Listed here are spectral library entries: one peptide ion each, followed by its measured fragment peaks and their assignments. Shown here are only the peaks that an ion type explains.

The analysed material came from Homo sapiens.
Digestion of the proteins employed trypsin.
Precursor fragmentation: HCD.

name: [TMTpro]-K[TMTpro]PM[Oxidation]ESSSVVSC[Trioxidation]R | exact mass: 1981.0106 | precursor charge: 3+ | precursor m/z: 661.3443
158.092 | 0.06 <y1-NH3>
175.118 | 1.00 <y1>
305.213 | 0.10 <cleaved tag>
326.112 | 0.21 <y2>
369.261 | 0.08 <b1++>
413.144 | 0.32 <y3>
512.212 | 0.15 <y4>
686.374 | 0.09 <b7++>
686.875 | 0.10 <b7++ M+1>
726.903 | 0.03 <b8-H2O++>
727.403 | 0.05 <b8-H2O++ M+1>
735.908 | 0.06 <b8++>
736.409 | 0.09 <b8++ M+1>
737.514 | 0.05 <b1>
785.442 | 0.04 <b9++>
//
Match probability: 90%

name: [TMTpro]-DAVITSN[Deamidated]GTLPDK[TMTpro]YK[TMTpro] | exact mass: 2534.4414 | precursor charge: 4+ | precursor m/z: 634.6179
136.075 | 0.05 <Imm-Y>
197.128 | 0.03 <IT-H2O internal>
203.066 | 0.04 <SN[Deamidated] internal>
215.139 | 0.04 <IT internal>
305.213 | 0.10 <cleaved tag>
420.240 | 0.17 <b1>
420.259 | 0.10 <y5+++>
451.318 | 0.17 <y1>
463.283 | 0.05 <a2>
491.277 | 0.41 <b2>
523.845 | 0.13 <y3++>
562.351 | 0.14 <a3>
581.358 | 0.09 <y4++>
590.345 | 1.00 <b3>
614.381 | 0.12 <y2>
629.885 | 0.96 <y5++>
645.387 | 0.04 <PDK[TMTpro] internal>
675.435 | 0.04 <a4>
686.426 | 0.06 <y6++>
703.429 | 0.49 <b4>
736.951 | 0.03 <y7++>
765.461 | 0.07 <y8++>
786.466 | 0.06 <b5-H2O>
804.476 | 0.12 <b5>
822.976 | 0.03 <y9++>
917.013 | 0.03 <y11++>
1006.533 | 0.05 <b7>
1146.593 | 0.11 <b9-H2O>
1164.604 | 0.03 <b9>
1258.762 | 0.04 <y5>
//
Match probability: 99%